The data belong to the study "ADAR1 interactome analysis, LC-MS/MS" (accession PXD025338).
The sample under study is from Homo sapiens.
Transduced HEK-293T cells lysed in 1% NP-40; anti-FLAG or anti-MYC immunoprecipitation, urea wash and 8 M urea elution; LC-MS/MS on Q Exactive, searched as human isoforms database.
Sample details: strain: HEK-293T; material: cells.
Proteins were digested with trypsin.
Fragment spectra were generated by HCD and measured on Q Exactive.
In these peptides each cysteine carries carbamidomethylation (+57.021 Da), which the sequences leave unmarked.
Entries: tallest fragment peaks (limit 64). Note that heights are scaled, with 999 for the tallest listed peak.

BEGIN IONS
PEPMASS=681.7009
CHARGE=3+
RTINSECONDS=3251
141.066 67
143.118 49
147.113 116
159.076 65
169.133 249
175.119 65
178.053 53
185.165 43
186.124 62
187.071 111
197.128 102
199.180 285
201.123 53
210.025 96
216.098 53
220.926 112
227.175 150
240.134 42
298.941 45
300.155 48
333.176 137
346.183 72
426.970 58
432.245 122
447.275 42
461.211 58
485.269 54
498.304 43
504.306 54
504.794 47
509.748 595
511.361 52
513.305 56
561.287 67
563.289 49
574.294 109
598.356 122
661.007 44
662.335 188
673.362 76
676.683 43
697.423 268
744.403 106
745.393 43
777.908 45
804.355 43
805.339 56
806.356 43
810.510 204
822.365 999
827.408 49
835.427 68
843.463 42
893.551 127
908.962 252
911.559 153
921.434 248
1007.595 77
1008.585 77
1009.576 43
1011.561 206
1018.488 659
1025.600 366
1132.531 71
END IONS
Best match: ADLGKIVLTNPVCTEVGEK
Match probability: 99%
Chemical formula: C88H151N23O30S
Theoretical neutral mass: 2042.0718 Da
Neutral mass: 2042.081 Da
Stretches of unproven order: A1-D2, G4-K5, G17-E18
Peak identities: 147.113 -> y1; 159.076 -> a2; 169.133 -> internal-PV-CO; 186.124 -> internal-GK; 187.071 -> b2; 197.128 -> internal-PV; 216.098 -> internal-TN; 300.155 -> b3; 333.176 -> y3; 432.245 -> y4; 447.275 -> b9-H2O 2+; 485.269 -> b5; 504.794 -> b10-NH3 2+; 509.748 -> y9 2+; 513.305 -> b10 2+; 561.287 -> y5; 598.356 -> b6; 662.335 -> y6; 697.423 -> b7; 804.355 -> y7-H2O; 805.339 -> y7-NH3; 810.510 -> b8; 822.365 -> y7; 893.551 -> b9-H2O; 911.559 -> b9; 921.434 -> y8; 1007.595 -> b10-H2O; 1018.488 -> y9; 1025.600 -> b10; 1132.531 -> y10